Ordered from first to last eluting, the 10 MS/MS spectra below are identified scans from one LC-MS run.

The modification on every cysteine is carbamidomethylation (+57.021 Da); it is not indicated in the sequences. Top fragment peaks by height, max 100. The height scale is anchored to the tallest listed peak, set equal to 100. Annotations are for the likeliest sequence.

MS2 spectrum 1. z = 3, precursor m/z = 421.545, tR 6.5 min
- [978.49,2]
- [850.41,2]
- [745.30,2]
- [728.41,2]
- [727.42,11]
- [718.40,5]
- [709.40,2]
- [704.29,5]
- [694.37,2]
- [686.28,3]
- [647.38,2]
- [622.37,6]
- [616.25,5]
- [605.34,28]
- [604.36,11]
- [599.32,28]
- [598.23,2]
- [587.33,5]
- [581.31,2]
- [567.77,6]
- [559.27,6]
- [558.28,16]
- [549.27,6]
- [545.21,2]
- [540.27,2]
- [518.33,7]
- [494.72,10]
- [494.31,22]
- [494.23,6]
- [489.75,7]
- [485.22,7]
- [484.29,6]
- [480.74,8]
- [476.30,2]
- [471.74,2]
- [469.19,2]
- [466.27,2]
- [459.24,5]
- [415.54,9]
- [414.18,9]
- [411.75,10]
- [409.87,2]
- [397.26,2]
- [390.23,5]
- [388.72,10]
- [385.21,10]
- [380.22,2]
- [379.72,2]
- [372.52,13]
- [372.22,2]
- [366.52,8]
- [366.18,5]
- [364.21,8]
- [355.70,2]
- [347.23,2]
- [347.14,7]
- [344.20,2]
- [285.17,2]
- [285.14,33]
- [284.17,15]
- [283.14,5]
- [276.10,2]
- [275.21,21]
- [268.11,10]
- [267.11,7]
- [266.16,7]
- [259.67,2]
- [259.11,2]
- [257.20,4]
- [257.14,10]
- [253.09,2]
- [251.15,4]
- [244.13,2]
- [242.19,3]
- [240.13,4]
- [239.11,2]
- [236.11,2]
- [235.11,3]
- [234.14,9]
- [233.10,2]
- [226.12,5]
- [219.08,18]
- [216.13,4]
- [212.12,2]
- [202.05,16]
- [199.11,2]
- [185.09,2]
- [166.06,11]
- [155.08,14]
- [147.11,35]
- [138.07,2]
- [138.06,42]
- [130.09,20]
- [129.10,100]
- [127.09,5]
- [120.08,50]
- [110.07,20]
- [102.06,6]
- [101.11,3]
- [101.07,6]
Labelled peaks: 147.11 y1 +K, 275.21 y2 +K, 390.23 y3 +D, 518.33 y4 +K, 259.67 y4 2+, 647.38 y5 +E, 718.40 y6 +A, 978.49 y8 +EM, 489.75 y8 2+, 558.28 y9 2+ +H, 372.52 y9 3+, 285.14 b2 +FH, 414.18 b3 +E, 545.21 b4 +M, 616.25 b5 +A, 745.30 b6 +E, 494.72 b8 2+ +KD, 129.10 y1-H2O, 130.09 y1-NH3, 257.20 y2-H2O, 372.22 y3-H2O, 251.15 y4-NH3 2+, 480.74 y8-H2O 2+, 549.27 y9-H2O 2+, 257.14 a2, 415.54 p-H2O 3+, 469.19 HEMA internal, 101.11 Imm-K, 102.06 Imm-E, 110.07 Imm-H, 120.08 Imm-F
Likeliest peptide: FHEMAEKDKK 99%
Measured neutral mass: 1261.613 Da
Apparently also in the isolation window: AM(+15.99)QPIHK/2 at m/z 420.72, with 219.08 b2, 284.17 y2, 347.14 b3, 397.26 y3, 494.31 y4, 622.37 y5

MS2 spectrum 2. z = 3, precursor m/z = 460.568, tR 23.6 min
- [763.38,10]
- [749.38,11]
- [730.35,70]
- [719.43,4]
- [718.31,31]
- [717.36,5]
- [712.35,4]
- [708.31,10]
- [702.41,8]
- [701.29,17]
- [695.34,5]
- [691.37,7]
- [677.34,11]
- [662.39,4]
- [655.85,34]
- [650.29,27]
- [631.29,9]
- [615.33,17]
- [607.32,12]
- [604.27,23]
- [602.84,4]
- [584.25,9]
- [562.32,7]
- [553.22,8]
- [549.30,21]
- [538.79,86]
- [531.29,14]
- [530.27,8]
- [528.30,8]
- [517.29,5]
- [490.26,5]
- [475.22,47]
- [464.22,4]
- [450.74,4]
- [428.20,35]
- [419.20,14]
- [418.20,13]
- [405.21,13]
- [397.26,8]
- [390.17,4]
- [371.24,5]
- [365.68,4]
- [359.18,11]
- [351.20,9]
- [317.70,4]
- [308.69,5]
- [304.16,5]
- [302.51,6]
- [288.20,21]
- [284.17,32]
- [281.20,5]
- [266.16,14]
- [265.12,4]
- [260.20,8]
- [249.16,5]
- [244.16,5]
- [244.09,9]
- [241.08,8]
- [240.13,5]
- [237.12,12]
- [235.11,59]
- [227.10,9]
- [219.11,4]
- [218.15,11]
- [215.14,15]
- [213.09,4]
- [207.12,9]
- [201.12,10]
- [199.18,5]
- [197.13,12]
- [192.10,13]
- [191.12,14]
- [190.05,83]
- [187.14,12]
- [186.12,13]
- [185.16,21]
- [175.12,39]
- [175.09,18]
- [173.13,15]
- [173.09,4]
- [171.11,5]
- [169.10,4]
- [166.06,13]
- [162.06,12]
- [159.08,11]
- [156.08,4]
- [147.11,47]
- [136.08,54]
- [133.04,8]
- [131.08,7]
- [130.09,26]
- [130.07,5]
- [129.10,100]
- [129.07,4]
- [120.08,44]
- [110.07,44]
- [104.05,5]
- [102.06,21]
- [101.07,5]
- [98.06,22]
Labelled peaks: 175.12 y1 +R, 304.16 y2 +E, 418.20 y3 +N, 475.22 y4 +G, 604.27 y5 +E, 718.31 y6 +N, 186.12 b2 +GK, 549.30 b5 +IYS, 662.39 b6 +I, 701.29 y6-NH3, 169.10 b2-NH3, 281.20 b3-H2O, 531.29 b5-H2O, 102.06 Imm-E, 136.08 Imm-Y
Likeliest peptide: GKIYSINEGNER 99%
Source protein: Fructose-1,6-bisphosphatase isozyme 2 (100114529, A0A7M7IPB6); Protein positions: 210-221; Measured neutral mass: 1378.682 Da

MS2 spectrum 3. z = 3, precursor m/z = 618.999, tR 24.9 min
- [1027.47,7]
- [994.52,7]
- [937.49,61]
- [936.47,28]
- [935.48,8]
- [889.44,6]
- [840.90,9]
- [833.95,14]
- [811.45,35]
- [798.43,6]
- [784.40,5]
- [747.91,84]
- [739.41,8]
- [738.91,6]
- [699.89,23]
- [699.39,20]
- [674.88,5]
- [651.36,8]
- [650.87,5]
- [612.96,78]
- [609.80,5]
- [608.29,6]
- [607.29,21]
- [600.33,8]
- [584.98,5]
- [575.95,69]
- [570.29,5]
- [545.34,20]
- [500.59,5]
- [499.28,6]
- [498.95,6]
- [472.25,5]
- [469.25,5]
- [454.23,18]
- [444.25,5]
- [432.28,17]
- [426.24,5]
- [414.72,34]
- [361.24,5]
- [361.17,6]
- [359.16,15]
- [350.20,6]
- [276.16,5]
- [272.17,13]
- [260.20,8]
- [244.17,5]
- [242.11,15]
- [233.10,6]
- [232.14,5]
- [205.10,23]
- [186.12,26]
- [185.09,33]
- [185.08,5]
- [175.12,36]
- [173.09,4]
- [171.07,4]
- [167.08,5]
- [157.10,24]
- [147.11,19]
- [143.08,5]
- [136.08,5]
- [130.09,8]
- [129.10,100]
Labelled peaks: 175.12 y1 +R, 272.17 y2 +P, 650.87 y13 2+, 699.39 y14 2+ +P, 747.91 y15 2+ +P, 798.43 y16 2+ +T, 833.95 y17 2+ +A, 361.17 b4, 469.25 y5-H2O, 738.91 y15-H2O 2+, 739.41 y15-NH3 2+, 171.07 b2-H2O, 242.11 b3-H2O, 699.89 y14 2+ 13C
Likeliest peptide: STATPPPRPPPPTAGGTPR 90%
Measured neutral mass: 1853.975 Da

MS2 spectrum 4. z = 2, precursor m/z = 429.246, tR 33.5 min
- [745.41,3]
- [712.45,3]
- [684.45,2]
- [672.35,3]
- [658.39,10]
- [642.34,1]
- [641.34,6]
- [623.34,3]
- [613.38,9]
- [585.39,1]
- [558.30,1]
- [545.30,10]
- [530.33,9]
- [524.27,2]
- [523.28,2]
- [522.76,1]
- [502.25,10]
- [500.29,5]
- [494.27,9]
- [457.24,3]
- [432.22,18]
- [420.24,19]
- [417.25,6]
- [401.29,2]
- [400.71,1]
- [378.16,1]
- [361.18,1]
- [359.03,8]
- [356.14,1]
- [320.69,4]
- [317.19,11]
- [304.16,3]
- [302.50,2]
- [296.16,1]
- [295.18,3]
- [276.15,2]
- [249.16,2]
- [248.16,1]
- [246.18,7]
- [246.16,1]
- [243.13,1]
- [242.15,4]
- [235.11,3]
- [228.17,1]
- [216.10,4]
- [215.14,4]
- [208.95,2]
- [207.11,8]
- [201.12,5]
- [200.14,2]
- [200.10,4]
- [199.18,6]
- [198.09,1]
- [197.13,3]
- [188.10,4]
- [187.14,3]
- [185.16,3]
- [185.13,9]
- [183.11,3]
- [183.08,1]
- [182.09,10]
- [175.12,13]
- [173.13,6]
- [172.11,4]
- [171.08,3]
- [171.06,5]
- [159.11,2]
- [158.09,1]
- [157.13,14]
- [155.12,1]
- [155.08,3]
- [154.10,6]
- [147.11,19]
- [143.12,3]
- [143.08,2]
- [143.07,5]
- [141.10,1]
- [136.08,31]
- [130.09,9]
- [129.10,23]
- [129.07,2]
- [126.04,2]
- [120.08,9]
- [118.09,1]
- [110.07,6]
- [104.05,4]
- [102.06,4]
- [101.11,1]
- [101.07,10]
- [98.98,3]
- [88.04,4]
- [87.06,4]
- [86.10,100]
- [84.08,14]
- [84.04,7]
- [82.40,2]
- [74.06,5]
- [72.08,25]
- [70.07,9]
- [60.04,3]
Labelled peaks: 175.12 y1 +R, 246.16 y2 +A, 317.19 y3 +A, 432.22 y4 +D, 545.30 y5 +L, 658.39 y6 +L, 200.10 b2 +QA, 158.09 y1-NH3, 320.69 y6-H2O 2+, 182.09 b2-H2O, 183.08 b2-NH3, 295.18 b3-H2O, 296.16 b3-NH3, 524.27 b5-NH3, 101.07 a1, 172.11 a2, 420.24 p-H2O 2+, 84.04 Imm-Q-NH3, 86.10 Imm-L/I, 88.04 Imm-D
Likeliest peptide: QALLDAAR 99%
Measured neutral mass: 856.477 Da

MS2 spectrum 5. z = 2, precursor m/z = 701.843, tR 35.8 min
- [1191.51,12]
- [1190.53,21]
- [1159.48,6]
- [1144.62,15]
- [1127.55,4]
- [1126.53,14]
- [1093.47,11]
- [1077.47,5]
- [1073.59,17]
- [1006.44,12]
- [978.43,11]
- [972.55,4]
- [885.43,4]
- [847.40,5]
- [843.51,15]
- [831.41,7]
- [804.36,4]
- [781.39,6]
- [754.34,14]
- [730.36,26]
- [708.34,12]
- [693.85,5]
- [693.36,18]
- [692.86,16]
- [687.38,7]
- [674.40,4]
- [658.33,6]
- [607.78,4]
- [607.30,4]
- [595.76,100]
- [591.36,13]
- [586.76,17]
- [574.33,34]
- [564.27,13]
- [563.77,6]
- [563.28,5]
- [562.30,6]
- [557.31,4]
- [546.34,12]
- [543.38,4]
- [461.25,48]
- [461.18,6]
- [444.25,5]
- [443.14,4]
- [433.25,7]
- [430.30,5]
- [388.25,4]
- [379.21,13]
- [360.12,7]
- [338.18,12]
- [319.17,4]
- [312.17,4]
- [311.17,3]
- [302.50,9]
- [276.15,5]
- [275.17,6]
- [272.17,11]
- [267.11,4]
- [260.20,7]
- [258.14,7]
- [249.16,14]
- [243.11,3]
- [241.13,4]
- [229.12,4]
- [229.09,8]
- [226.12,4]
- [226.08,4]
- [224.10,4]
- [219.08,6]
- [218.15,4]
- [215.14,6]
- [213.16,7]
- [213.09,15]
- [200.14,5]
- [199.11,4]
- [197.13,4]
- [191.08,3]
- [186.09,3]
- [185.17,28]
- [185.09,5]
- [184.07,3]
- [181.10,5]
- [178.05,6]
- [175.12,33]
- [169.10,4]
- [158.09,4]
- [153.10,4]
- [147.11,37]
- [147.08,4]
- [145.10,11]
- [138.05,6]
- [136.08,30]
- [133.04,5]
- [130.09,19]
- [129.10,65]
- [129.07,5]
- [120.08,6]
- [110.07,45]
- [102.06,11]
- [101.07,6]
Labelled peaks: 147.11 y1 +K, 276.15 y2 +E, 730.36 y6, 831.41 y7 +T, 978.43 y8 +M(+15.99), 1093.47 y9 +D, 1190.53 y10 +P, 595.76 y10 2+, 213.16 b2 +IV, 129.10 y1-H2O, 130.09 y1-NH3, 258.14 y2-H2O, 1126.53 y10-CH4SO, 563.77 y10-CH4SO 2+, 586.76 y10-H2O 2+, 185.17 a2, 360.12 PDM(+15.99) internal, 102.06 Imm-E
Likeliest peptide: IVPDM(+15.99)TPEEVEK 99%
Source protein: Peptidase M20 dimerisation domain-containing protein (A0A7M7HCK2); Protein positions: 348-359; Measured neutral mass: 1401.671 Da

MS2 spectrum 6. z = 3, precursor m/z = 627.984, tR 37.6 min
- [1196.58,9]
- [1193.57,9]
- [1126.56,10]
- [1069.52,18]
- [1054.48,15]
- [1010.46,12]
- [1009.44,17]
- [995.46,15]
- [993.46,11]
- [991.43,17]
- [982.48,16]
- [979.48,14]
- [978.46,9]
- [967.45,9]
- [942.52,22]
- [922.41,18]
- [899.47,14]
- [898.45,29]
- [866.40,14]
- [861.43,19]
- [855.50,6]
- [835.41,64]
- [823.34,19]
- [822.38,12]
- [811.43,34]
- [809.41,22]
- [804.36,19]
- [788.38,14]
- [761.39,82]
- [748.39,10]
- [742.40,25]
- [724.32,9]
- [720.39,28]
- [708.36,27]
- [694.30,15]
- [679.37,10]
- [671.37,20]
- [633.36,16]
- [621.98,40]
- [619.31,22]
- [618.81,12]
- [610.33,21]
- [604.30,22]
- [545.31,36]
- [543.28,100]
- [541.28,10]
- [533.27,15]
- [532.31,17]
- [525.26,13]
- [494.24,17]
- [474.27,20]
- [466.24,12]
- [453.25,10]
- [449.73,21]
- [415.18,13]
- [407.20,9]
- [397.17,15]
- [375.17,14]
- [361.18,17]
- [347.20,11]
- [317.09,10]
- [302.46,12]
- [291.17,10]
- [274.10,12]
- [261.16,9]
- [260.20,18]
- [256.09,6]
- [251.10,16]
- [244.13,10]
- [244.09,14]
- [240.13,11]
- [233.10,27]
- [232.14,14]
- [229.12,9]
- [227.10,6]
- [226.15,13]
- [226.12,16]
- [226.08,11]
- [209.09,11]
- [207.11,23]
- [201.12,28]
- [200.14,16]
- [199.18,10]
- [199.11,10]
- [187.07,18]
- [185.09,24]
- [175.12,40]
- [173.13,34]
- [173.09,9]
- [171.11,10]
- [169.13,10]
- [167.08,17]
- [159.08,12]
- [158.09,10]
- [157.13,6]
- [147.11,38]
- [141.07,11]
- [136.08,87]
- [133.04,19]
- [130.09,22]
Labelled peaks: 147.11 y1 +K, 543.28 y5, 671.37 y6 +K, 742.40 y7 +A, 855.50 y8 +L, 942.52 y9 +S, 811.43 y16 2+, 130.09 y1-NH3, 244.13 y2-H2O, 525.26 y5-H2O, 633.36 y12-H2O 2+, 694.30 b7-H2O, 823.34 b8-H2O, 922.41 b9-H2O, 1009.44 b10-H2O, 1193.57 b12-H2O, 233.10 a2, 621.98 p-H2O 3+, 397.17 PPSD internal
Likeliest peptide: EMGGSHIEVSLAKPPSDK 90%
Measured neutral mass: 1880.930 Da

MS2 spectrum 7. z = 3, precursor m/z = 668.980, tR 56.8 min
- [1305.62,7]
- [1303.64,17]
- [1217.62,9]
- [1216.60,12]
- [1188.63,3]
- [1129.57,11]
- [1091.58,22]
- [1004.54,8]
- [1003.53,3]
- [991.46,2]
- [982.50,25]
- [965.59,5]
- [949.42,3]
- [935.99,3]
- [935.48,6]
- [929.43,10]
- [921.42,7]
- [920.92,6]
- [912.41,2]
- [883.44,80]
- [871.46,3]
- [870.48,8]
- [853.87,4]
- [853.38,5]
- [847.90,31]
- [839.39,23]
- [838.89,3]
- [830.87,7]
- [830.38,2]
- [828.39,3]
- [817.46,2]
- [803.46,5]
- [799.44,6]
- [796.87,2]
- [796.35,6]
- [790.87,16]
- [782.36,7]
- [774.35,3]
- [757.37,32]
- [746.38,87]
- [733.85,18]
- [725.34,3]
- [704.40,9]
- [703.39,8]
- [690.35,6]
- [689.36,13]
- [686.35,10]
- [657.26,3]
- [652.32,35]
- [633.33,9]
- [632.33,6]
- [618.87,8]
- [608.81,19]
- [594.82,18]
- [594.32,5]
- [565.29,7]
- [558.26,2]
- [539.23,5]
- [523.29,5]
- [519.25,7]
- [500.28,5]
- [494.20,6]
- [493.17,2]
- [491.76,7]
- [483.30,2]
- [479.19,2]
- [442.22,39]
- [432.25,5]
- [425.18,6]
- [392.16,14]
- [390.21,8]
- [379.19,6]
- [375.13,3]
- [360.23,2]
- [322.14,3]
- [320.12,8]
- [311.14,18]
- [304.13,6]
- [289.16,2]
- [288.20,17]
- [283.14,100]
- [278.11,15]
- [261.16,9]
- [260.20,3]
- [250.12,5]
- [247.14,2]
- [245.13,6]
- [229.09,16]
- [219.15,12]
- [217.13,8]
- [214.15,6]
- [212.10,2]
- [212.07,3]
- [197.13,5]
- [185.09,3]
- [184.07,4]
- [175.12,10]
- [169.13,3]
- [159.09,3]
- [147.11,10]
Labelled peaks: 175.12 y1 +R, 289.16 y2 +N, 390.21 y3 +T, 519.25 y4 +E, 689.36 y6 +GL, 746.38 y7 +G, 883.44 y8 +H, 442.22 y8 2+, 982.50 y9 +V, 491.76 y9 2+, 1129.57 y10 +F, 565.29 y10 2+, 1216.60 y11 +S, 608.81 y11 2+, 1303.64 y12 +S, 652.32 y12 2+, 733.85 y13 2+ +Y, 790.87 y14 2+ +N, 847.90 y15 2+ +N, 929.43 y16 2+ +Y, 311.14 b2 +FY, 425.18 b3 +N, 539.23 b4 +N, 725.34 y13-NH3 2+, 782.36 y14-NH3 2+, 838.89 y15-H2O 2+, 839.39 y15-NH3 2+, 920.92 y16-NH3 2+, 283.14 a2, 219.15 FV-CO internal, 229.09 NN internal, 247.14 FV internal, 250.12 YN-CO internal, 278.11 YN internal, 304.13 SSF-H2O internal, 322.14 SSF internal, 392.16 YNN internal, 479.19 NNYS internal, 921.42 y16-NH3 2+ 13C
Likeliest peptide: FYNNYSSFVHGGLETNR 99%
Measured neutral mass: 2003.918 Da

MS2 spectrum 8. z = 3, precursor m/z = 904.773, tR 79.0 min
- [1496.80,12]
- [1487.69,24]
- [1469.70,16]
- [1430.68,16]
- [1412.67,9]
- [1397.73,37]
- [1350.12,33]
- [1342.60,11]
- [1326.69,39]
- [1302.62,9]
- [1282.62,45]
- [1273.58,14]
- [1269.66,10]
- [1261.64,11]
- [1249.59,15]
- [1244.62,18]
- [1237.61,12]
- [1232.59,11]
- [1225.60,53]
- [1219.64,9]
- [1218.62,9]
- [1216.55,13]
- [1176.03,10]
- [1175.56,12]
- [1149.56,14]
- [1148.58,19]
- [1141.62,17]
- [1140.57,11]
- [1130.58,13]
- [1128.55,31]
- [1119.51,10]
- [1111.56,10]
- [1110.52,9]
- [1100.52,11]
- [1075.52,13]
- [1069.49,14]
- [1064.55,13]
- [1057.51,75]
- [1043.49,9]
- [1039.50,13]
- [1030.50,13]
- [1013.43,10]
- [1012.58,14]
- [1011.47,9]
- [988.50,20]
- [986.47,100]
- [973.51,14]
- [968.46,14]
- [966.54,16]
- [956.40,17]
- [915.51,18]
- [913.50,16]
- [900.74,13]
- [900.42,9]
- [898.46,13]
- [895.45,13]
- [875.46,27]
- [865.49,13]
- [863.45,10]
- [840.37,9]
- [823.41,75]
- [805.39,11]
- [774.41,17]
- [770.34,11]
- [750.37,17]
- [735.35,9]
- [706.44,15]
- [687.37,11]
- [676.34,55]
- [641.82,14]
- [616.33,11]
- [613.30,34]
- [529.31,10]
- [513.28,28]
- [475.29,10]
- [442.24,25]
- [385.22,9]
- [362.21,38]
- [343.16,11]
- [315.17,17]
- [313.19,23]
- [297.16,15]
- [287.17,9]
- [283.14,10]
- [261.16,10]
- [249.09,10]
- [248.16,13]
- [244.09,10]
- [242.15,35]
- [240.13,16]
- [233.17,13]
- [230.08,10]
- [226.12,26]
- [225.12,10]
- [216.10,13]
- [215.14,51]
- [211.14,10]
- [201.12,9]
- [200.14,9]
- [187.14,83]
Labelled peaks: 248.16 y2 +TK, 385.22 y3 +H, 442.24 y4 +G, 513.28 y5 +A, 676.34 y6 +Y, 823.41 y7 +F, 986.47 y8 +Y, 1057.51 y9 +A, 1128.55 y10 +A, 1225.60 y11 +P, 613.30 y11 2+, 1282.62 y12 +G, 641.82 y12 2+, 1119.51 y20 2+, 1249.59 y22 2+ +FI, 215.14 b2 +TL, 362.21 b3 +F, 475.29 b4 +I, 865.49 b7 +KDF, 966.54 b8 +T, 1244.62 b10 +YD, 1430.68 b12 +GE, 1487.69 b13 +G, 1100.52 b19 2+, 805.39 y7-H2O, 968.46 y8-H2O, 1039.50 y9-H2O, 1110.52 y10-H2O, 1412.67 b12-H2O, 1469.70 b13-H2O, 735.35 b13-H2O 2+, 187.14 a2, 226.12 GPA internal, 233.17 LF-CO internal, 240.13 PAA internal, 244.09 GEG internal, 261.16 LF internal, 297.16 GPAA internal
Likeliest peptide: TLFIKDFTYDGEGPAAYFYAGHTK 99%
Measured neutral mass: 2711.297 Da

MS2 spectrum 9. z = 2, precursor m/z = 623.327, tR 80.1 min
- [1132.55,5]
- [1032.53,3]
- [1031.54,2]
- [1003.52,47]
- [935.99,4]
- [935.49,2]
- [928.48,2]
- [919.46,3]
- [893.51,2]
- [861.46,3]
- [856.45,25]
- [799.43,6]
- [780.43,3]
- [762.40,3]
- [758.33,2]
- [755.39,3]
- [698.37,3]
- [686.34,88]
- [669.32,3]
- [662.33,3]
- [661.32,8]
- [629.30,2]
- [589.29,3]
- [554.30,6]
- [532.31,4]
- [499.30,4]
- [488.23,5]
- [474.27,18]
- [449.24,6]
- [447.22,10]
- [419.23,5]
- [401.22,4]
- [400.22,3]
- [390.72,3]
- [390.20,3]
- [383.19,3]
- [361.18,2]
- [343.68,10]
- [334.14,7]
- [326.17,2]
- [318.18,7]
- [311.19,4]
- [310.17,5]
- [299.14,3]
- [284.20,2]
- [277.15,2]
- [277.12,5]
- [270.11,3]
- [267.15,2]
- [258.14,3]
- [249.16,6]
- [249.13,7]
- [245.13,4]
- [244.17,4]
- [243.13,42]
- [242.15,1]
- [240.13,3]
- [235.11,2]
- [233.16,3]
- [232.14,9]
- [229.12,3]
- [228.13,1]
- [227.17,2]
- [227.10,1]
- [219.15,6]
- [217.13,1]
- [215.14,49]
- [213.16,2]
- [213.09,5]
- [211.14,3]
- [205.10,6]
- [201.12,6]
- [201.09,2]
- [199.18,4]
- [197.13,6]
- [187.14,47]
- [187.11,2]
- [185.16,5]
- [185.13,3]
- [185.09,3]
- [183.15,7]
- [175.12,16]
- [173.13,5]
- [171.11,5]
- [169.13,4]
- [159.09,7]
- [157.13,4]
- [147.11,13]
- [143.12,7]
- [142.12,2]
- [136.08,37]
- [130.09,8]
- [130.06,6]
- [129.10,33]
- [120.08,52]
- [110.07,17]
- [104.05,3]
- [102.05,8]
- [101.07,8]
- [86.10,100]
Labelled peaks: 175.12 y1 +R, 232.14 y2 +G, 361.18 y3 +E, 474.27 y4 +L, 589.29 y5 +D, 686.34 y6 +P, 343.68 y6 2+, 799.43 y7 +L, 400.22 y7 2+, 856.45 y8 +G, 1003.52 y9 +F, 1132.55 y10 +E, 243.13 b2 +IE, 390.20 b3 +F, 447.22 b4 +G, 669.32 y6-NH3, 215.14 a2, 419.23 a4, 143.12 GL-CO internal, 171.11 GL internal, 183.15 LP-CO internal, 185.09 PD-CO internal, 201.12 DL-CO internal, 205.10 FG internal, 211.14 LP internal, 213.09 PD internal, 229.12 DL internal, 277.12 EF internal, 318.18 FGL internal, 326.17 LPD internal, 334.14 EFG internal, 383.19 GLPD internal, 86.10 Imm-L/I, 102.05 Imm-E, 120.08 Imm-F
Likeliest peptide: IEFGLPDLEGR 99%
Source protein: 26S proteasome regulatory subunit 7 (100113655, A0A7M7G840); Protein positions: 342-352; Measured neutral mass: 1244.639 Da

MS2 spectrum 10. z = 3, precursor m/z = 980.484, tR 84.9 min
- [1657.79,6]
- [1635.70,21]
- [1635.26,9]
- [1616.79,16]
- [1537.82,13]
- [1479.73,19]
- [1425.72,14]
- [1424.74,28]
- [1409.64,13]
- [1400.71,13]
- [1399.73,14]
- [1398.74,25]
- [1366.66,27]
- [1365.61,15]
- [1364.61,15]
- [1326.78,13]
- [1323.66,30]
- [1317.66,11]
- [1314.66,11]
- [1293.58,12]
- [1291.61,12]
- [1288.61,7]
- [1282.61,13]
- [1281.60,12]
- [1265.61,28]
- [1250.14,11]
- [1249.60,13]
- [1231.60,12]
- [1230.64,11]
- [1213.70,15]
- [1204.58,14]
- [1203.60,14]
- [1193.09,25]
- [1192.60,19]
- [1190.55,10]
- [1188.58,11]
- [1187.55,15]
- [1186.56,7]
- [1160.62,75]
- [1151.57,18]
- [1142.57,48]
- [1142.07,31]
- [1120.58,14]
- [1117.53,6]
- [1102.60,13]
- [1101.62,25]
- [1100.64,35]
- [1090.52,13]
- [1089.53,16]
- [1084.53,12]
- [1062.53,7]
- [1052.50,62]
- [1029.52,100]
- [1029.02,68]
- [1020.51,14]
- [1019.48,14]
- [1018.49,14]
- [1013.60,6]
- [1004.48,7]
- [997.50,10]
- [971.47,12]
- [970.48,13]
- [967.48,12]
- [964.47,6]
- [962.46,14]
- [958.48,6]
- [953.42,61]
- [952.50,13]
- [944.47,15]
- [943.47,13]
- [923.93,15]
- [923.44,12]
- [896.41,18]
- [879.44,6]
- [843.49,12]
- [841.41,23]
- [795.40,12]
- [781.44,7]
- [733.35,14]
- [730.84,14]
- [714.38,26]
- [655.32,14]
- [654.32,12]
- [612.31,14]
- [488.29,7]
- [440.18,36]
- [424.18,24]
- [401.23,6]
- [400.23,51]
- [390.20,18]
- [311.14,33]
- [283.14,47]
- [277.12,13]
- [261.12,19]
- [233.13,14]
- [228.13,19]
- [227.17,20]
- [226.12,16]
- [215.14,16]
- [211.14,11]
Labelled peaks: 390.20 y3 +SQR, 733.35 y6 +LDD, 896.41 y7 +Y, 953.42 y8 +G, 1052.50 y9 +V, 1151.57 y10 +V, 1265.61 y11 +N, 1366.66 y12 +T, 1479.73 y13 +L, 1004.48 b9, 1190.55 b10 +W, 730.84 b13 2+ +AQA, 944.47 b17 2+, 1657.79 b15-NH3
Likeliest peptide: TSNVM(+15.99)KPTEWAQALTNVVGYLDDSQR 90%
Source protein: G domain-containing protein (107980959, A0A7M7J2Y3); Protein positions: 419-444; Measured neutral mass: 2938.430 Da

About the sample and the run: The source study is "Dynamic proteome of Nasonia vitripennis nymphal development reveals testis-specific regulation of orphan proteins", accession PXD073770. The sample was taken from Nasonia vitripennis. The proteins underwent trypsin digestion. For these measurements the instrument was Q Exactive HF.